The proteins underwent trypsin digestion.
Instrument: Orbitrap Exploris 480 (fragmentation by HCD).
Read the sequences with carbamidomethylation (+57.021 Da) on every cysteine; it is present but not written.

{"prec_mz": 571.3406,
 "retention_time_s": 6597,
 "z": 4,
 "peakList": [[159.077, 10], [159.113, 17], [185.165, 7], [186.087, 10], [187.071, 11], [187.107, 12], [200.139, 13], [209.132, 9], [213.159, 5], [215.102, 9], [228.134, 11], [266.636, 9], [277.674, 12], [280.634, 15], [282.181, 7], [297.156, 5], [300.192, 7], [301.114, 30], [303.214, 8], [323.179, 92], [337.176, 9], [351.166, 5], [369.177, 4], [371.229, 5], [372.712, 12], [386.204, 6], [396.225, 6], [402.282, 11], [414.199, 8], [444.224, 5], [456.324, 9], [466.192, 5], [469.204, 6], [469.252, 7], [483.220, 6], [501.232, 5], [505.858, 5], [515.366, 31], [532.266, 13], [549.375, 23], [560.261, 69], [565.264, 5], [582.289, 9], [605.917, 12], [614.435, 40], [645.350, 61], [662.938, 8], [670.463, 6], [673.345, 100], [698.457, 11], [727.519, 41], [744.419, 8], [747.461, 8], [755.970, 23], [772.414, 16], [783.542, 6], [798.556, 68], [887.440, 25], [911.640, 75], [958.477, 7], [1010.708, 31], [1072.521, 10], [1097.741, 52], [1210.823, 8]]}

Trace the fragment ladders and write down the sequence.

Converting the precursor at m/z 571.3406 (4+) to neutral mass gives 2281.333 Da.

Starting from water plus a proton (19.018), the y series reads from the C-terminus:
y2 303.214: +284.196 = tentatively K + R, order unknown
y3 402.282: +99.068 = V
y4 515.366: +113.084 = L/I
y5 614.435: +99.069 = V
y6 727.519: +113.084 = L/I
y7 798.556: +71.037 = A
y8 911.640: +113.084 = L/I
y9 1010.708: +99.068 = V
y10 1097.741: +87.033 = S
y11 1210.823: +113.082 = L/I
Step from the last y ion to MH+: 1071.52 = an unresolved gap

In the b series, reading runs from the N-terminus and begins at a proton (1.007):
b2 187.107: +186.100 = tentatively S + V, order unknown
b? 560.261: +373.154 = an unresolved gap
b? 673.345: +113.084 = L/I
b? 772.414: +99.069 = V
b? 887.440: +115.026 = D
b? 958.477: +71.037 = A
b? 1072.521: +114.044 = N

From these steps alone: (186.100 Da)(373.154 Da)LVDANLSVLALVLV(284.196 Da). Read L as L or I.

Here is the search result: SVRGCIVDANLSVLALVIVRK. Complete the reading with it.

SV weighs 186.100, for the gap of 186.100.
RGC[+57.0215] weighs 373.153, for the gap of 373.154.
RK weighs 284.196, for the gap of 284.196.
Total: 2281.330 Da calculated, 2281.333 Da from the precursor.

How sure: confident
Peak labels:
* 673.345 = b6
* 911.640 = y8
* 560.261 = b5
* 798.556 = y7
* 645.350 = a6
* 1097.741 = y10
* 727.519 = y6
* 614.435 = y5
* 1010.708 = y9
* 515.366 = y4
* 301.114 = DAN internal
* 887.440 = b8
* 755.970 = y14²⁺
* 549.375 = y10²⁺
* 159.113 = a2
* 772.414 = b7
* 280.634 = b5²⁺
* 200.139 = NL-CO internal
* 532.266 = a5
* 187.107 = b2
* 605.917 = y11²⁺
* 228.134 = NL internal
* 698.457 = y13²⁺
* 402.282 = y3
* 187.071 = DA internal
* 186.087 = AN internal
* 1072.521 = b10
* 159.077 = DA-CO internal
* 215.102 = VD internal
* 337.176 = b6²⁺
* 456.324 = y8²⁺
* 662.938 = y12²⁺
* 1210.823 = y11
* 744.419 = a7
* 303.214 = y2
* 414.199 = DANL internal
* 747.461 = y14-NH3²⁺
* 958.477 = b9
* 282.181 = LSV-H2O internal
* 185.165 = IV-CO internal
* 300.192 = LSV internal
* 386.204 = ANLS internal
* 444.224 = b8²⁺
* 505.858 = y9²⁺
* 213.159 = IV internal
* 371.229 = SVLA internal